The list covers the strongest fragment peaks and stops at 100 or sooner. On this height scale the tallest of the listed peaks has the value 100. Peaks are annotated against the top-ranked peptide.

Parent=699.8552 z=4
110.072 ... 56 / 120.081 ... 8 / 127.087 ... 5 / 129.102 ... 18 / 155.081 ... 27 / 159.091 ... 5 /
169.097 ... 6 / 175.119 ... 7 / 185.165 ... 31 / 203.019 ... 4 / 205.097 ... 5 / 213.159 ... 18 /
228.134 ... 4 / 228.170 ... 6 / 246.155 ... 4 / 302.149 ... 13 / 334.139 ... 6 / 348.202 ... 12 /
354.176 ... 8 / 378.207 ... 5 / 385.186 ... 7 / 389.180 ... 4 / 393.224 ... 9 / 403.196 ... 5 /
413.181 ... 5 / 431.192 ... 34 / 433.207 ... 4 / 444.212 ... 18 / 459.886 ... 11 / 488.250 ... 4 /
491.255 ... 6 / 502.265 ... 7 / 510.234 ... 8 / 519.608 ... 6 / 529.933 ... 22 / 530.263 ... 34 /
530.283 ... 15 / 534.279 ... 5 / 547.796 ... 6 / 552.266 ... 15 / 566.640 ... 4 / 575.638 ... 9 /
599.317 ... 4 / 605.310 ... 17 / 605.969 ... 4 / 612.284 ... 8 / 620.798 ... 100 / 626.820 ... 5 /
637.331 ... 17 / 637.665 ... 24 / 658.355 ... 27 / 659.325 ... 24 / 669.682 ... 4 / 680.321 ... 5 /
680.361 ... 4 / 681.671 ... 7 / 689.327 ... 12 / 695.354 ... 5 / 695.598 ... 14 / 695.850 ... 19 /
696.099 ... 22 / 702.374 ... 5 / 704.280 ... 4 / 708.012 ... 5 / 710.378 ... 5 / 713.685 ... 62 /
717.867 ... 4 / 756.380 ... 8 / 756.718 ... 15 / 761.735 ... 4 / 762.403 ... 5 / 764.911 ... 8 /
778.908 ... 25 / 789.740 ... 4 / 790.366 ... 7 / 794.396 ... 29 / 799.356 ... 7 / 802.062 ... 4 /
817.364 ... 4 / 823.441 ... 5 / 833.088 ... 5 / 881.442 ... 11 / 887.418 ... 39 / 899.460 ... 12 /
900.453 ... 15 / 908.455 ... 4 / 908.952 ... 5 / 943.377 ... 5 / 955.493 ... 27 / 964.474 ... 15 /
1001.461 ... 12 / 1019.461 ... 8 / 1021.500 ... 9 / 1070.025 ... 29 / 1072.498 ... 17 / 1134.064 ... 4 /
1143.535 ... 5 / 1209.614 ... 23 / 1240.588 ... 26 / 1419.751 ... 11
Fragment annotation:
m/z 110.072: Imm-H
m/z 120.081: Imm-F
m/z 127.087: a(2)
m/z 155.081: b(2)
m/z 169.097: internal PA
m/z 175.119: y(1)
m/z 205.097: internal GF
m/z 228.170: internal VK
m/z 246.155: y(2)
m/z 302.149: b(3)
m/z 334.139: internal GFE
m/z 348.202: internal PLH
m/z 354.176: internal PAAN
m/z 378.207: b(7)^2
m/z 393.224: y(3)
m/z 403.196: a(4)
m/z 413.181: b(4)-18
m/z 431.192: b(4)
m/z 433.207: internal GFEV
m/z 444.212: y(7)^2
m/z 459.886: y(12)^3
m/z 491.255: b(9)^2
m/z 502.265: a(5)
m/z 519.608: b(14)^3
m/z 529.933: y(14)^3
m/z 530.263: b(5)
m/z 530.283: y(4)
m/z 547.796: b(10)^2
m/z 552.266: internal PPELD
m/z 575.638: b(16)^3
m/z 599.317: b(17)^3
m/z 605.310: b(11)^2
m/z 605.969: y(16)^3
m/z 612.284: y(11)-17^2
m/z 620.798: y(11)^2
m/z 637.331: b(18)^3
m/z 637.665: b(18)^3 M+1
m/z 658.355: b(6)
m/z 659.325: y(5)
m/z 669.682: b(19)^3
m/z 680.321: y(12)-18^2
m/z 689.327: y(12)^2
m/z 695.354: parent-18^4
m/z 695.598: parent-17^4
m/z 695.850: parent-17^4 M+1
m/z 696.099: parent-17^4 M+2
m/z 710.378: b(13)^2
m/z 713.685: y(19)^3
m/z 756.380: b(21)^3
m/z 756.718: b(21)^3 M+1
m/z 778.908: b(14)^2
m/z 790.366: y(6)
m/z 794.396: y(14)^2
m/z 802.062: b(22)^3
m/z 881.442: y(23)^3
m/z 887.418: y(7)
m/z 900.453: y(24)^3
m/z 908.455: y(16)^2
m/z 908.952: y(16)^2 M+1
m/z 955.493: b(18)^2
m/z 964.474: b(9)-17
m/z 1001.461: y(8)
m/z 1021.500: y(18)^2
m/z 1070.025: y(19)^2
m/z 1072.498: y(9)
m/z 1134.064: b(21)^2
m/z 1143.535: y(10)
m/z 1209.614: b(11)
m/z 1240.588: y(11)
m/z 1419.751: b(13)
Plausible peptides:
* PGFEVKPPELDPLHPAANPMEHFAR (0.99)
Modified residues: none; Calculated monoisotopic mass: 2795.3854 Da; Explained intensity: 84%; Backbone bonds with an ion: 22 of 24; Protein's organism: Homo sapiens; Residues whose order the peaks leave open: P8-E9, P12-L13

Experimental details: Sample source (organism): Homo sapiens. The sample: strain: U2OS; material: cells; extract: SUMO-modified peptides enriched; method: Q Exactive HF, unfractionated; fraction: unfractionated. Protein cleavage by trypsin. Fragmentation was done with HCD.